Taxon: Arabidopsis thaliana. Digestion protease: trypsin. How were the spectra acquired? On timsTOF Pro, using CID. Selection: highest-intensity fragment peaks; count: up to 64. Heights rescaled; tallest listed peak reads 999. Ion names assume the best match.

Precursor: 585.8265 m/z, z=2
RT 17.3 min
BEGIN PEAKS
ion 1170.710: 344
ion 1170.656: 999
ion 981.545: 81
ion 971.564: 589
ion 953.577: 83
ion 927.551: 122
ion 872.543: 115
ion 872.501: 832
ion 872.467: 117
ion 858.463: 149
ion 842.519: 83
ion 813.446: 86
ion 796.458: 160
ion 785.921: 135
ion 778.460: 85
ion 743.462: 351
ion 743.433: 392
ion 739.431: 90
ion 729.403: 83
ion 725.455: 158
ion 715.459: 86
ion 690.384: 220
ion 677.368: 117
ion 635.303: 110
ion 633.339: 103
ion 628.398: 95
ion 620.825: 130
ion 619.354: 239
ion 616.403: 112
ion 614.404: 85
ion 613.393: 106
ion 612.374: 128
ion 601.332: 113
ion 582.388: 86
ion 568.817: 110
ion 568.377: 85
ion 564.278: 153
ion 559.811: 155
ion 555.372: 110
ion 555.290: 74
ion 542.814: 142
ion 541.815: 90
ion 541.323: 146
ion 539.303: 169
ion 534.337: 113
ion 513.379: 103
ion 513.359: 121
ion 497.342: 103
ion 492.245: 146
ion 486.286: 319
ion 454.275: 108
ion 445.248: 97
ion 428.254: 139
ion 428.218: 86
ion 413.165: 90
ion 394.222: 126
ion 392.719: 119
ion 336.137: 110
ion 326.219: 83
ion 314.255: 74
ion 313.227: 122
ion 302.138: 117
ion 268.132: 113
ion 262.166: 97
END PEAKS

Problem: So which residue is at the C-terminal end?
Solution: R, arginine.

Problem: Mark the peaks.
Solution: 513.359 y4 | 614.404 y5 +T | 872.501 y7 +EE | 971.564 y8 +V | 486.286 y8++ | 428.218 b4 | 1170.656 p

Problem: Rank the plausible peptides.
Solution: AQVEETPKLR [99%]

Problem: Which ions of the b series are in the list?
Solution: b4.

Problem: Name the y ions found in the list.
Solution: y4, y5, y7 and y8.

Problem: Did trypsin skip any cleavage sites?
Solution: The enzyme failed to cut after K8, giving a count of 1.